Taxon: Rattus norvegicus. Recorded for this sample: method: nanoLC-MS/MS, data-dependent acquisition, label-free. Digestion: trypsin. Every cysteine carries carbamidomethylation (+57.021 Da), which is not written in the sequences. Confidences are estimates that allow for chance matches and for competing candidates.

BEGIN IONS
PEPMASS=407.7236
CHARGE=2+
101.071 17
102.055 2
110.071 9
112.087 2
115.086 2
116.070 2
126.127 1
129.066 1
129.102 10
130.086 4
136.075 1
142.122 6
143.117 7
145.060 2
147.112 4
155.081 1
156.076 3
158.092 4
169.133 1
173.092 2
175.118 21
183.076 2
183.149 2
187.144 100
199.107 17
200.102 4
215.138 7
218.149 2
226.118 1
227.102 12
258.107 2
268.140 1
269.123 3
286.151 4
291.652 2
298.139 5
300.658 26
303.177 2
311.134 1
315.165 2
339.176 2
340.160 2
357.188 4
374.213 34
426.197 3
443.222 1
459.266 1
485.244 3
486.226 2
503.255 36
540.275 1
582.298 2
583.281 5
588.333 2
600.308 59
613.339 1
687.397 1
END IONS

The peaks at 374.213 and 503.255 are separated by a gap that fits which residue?
The residue mass of glutamate (E) is 129.043, which matches the gap of 129.042.

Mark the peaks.
a2	187.144
y5	600.308
y4	503.255
y3	374.213
y5^2	300.658
y1	175.118
Q immonium	101.071
int PE-CO	199.107
int PE	227.102
b2	215.138
y5-NH3	583.281
int PEA	298.139
y1-NH3	158.092
int AQ	200.102
y2-NH3	286.151
y3-NH3	357.188
y4-H2O	485.244
int PEAQ	426.197
E immonium	102.055
y2	303.177
R-NH3 immonium	112.087
y5-H2O^2	291.652
y4-NH3	486.226
y5-H2O	582.298

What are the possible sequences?
TLPEAQR [0.99]

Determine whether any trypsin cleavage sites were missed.
None.

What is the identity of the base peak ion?
The m/z 187.144 peak is a2, meaning the first 2 residues (TL), charge 1+, minus CO.

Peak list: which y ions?
y1, y2, y3, y4 and y5.

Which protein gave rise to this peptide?
Albumin (Alb, P02770), residues 463 to 469.